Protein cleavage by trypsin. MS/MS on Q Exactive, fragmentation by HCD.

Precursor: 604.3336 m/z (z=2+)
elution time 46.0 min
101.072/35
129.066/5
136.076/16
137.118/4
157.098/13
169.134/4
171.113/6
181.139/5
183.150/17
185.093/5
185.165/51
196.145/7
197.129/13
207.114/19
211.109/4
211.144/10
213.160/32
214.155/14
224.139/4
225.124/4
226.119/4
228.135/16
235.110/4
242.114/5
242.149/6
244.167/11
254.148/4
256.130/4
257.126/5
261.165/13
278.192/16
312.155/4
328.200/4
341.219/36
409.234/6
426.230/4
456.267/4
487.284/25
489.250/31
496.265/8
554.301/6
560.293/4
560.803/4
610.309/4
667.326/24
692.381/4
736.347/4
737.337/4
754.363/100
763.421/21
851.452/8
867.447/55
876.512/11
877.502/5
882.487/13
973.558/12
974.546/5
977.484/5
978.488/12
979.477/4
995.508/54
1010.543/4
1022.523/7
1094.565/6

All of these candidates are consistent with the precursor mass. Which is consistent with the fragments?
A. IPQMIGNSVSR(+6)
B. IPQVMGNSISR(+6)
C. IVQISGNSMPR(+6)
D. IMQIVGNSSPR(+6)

C, IVQISGNSMPR(+6).

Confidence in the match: 99%
Marked peaks:
mz,ion
101.07,immonium Q
181.14,y1
185.17,a2
213.16,b2
214.16,int QI-CO
228.14,int VQ
242.15,int QI
261.17,y2-NH3
278.19,y2
341.22,b3
409.23,y3
489.25,y9-H2O 2+
496.27,y4
610.31,y5
667.33,y6
736.35,y7-H2O
737.34,y7-NH3
754.36,y7
867.45,y8
995.51,y9
1094.57,y10